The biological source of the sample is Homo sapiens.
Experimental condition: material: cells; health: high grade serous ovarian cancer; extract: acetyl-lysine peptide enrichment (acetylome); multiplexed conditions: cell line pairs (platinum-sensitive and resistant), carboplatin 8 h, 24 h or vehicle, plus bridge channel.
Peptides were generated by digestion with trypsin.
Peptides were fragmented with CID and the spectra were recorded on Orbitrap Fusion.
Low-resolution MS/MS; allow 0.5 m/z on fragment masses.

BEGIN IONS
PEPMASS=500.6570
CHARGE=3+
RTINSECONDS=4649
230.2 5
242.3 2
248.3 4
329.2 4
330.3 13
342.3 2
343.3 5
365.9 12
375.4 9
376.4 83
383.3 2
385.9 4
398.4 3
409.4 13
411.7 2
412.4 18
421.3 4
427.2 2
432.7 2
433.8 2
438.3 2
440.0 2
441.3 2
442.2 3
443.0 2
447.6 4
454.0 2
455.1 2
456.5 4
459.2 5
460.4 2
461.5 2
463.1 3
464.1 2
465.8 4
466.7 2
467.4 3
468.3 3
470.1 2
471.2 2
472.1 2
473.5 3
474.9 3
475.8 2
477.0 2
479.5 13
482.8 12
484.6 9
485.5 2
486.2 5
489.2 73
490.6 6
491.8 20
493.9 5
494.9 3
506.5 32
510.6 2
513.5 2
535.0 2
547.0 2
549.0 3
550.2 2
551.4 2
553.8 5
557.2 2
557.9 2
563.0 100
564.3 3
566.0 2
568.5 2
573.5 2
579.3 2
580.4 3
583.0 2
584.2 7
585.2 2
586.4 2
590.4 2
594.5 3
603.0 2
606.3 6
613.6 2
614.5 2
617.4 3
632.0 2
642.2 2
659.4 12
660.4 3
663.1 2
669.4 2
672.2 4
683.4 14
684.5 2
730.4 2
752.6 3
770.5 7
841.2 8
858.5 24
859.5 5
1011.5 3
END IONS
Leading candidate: (tmt)-LPSGVSAK(ac)LK(tmt) [very high]
Monoisotopic mass: 1498.9489 Da; Precursor mass error: +0.2 ppm; Matched intensity: 58%; Bonds covered: 7 of 9; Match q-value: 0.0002; From protein: RRP12-like protein (RRP12, Q5JTH9); Position in protein: 7-16; Organism: Homo sapiens
Peak assignments:
330.3	y3++
343.3	b1
365.9	y4++
376.4	y1
409.4	y5++
412.4	b7-H2O++ or a2
489.2	y2
506.5	b8++
563.0	b9++
579.3	y9++
584.2	b4
585.2	b4 iso1
659.4	y3
660.4	y3 iso1
683.4	b5
684.5	b5 iso1
770.5	b6
1011.5	b8